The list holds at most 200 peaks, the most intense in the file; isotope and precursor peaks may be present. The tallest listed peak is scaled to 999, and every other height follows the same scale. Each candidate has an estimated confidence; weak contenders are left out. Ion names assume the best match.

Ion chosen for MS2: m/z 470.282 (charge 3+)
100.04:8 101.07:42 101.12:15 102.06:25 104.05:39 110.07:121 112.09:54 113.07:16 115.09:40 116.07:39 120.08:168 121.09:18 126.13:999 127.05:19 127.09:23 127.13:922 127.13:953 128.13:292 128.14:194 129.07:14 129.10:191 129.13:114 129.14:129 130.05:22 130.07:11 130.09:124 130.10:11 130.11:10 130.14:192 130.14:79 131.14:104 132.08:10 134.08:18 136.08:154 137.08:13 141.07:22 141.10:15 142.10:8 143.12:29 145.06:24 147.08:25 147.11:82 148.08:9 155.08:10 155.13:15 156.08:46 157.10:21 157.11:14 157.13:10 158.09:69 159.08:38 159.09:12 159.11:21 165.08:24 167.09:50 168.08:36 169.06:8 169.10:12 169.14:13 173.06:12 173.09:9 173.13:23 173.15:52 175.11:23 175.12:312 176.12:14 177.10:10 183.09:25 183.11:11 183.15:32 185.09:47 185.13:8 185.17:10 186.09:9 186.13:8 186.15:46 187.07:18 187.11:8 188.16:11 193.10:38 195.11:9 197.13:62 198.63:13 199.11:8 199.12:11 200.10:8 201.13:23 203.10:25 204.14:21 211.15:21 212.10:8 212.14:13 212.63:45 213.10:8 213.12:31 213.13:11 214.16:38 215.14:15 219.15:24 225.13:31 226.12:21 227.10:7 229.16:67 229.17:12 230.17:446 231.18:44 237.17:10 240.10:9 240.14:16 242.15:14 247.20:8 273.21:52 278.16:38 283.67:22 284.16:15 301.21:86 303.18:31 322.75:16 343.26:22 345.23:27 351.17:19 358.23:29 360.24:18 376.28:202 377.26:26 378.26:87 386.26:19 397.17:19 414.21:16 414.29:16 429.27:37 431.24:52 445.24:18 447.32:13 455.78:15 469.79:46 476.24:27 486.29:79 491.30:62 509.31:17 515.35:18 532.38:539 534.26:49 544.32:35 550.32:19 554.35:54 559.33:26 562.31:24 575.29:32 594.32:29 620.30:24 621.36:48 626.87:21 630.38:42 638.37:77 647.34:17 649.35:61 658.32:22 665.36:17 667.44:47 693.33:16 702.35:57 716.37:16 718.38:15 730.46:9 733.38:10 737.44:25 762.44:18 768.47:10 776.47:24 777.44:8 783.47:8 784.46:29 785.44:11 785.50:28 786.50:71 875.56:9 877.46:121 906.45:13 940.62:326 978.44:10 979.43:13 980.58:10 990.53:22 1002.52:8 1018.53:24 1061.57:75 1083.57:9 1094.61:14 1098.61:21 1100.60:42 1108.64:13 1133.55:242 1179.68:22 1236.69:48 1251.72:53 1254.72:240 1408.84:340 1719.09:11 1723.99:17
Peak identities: y1 = 175.12, y2 = 532.38, y6 = 980.58, y7 = 1108.64, b1 = 301.21, b2 = 429.27, b3 = 486.29, b4 = 649.35, b5 = 762.44, b6 = 877.46, y1-H2O = 157.11, y1-NH3 = 158.09, y2-NH3 = 515.35, y3-NH3 = 630.38, a1 = 273.21, a4 = 621.36, p = 1408.84, immonium Q = 101.07, immonium R-NH3 = 112.09, immonium Y = 136.08, tag ion = 230.17, reporter ion = 126.13, reporter ion = 127.13, reporter ion = 127.13, reporter ion = 128.13, reporter ion = 128.14, reporter ion = 129.13, reporter ion = 129.14, reporter ion = 130.14, reporter ion = 130.14, reporter ion = 131.14, immonium Y isotope = 137.08, y1 isotope = 176.12, tag ion isotope = 231.18
Top candidate: [+229.1629]-AQGYLDK[+229.1629]R
ID confidence: 99%
Other candidates: nothing close
Mods: a TMT 6/10/11-plex tag on the N-terminus and a TMT 6/10/11-plex tag on K7
Calculated monoisotopic mass: 1407.8240 Da
Backbone bonds with an ion: 7 of 7
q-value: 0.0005
Source protein: Flavonol reductase/cinnamoyl-CoA reductase (H16_B2168, Q0JZ74)
Stretches of unproven order: none

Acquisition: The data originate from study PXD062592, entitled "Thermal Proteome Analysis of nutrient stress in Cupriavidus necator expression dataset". The sample analysed here came from Cupriavidus necator H16. Proteolysis: trypsin. Analysis was carried out on Q Exactive. Processing: isotope clusters collapsed and converted to charge 1; other peaks left as measured.